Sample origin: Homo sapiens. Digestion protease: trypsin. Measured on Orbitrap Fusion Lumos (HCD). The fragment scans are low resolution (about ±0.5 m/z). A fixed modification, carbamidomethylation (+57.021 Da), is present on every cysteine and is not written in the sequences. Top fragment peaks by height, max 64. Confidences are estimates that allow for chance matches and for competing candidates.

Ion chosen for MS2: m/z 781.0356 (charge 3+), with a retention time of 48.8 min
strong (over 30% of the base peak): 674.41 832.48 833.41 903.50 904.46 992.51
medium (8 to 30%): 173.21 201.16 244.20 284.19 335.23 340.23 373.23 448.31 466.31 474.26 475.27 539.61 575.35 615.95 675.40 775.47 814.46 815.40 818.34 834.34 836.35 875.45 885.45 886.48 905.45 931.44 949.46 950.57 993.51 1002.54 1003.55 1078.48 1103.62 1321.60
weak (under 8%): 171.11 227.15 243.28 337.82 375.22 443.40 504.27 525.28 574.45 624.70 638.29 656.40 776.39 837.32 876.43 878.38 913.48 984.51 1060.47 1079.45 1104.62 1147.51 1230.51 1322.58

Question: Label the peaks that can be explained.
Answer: 903.50 (y_9), 832.48 (y_8), 674.41 (y_6), 904.46 (y_9 M+1), 833.41 (y_8 M+1), 885.45 (y_9-H2O), 1002.54 (y_10), 173.21 (a_2), 201.16 (b_2), 675.40 (y_6 M+1), 949.46 (b_9), 814.46 (y_8-H2O), 448.31 (y_4), 1078.48 (b_10), 335.23 (y_3), 775.47 (y_7), 836.35 (b_8), 1103.62 (y_11), 1321.60 (b_12-H2O), 1003.55 (y_10 M+1), 818.34 (b_8-H2O), 931.44 (b_9-H2O), 474.26 (b_5), 950.57 (b_9 M+1), 284.19 (b_3-H2O), 575.35 (b_6), 1060.47 (b_10-H2O), 1322.58 (b_12-H2O M+1), 1079.45 (b_10 M+1), 776.39 (y_7 M+1), 656.40 (y_6-H2O), 1104.62 (y_11 M+1), 837.32 (b_8 M+1), 984.51 (y_10-H2O), 337.82 (y_6++)

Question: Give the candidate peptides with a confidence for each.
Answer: VTTGDTCTLECTVAGTPELSTK, 0.99

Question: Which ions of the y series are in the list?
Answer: y3, y4, y6, y7, y8, y9, y10 and y11.

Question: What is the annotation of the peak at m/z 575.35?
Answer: What appears at m/z 575.35 is b_6, namely the first 6 residues (VTTGDT), charge 1+.

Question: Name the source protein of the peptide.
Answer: Titin (TTN, Q8WZ42), residues 8524 to 8545.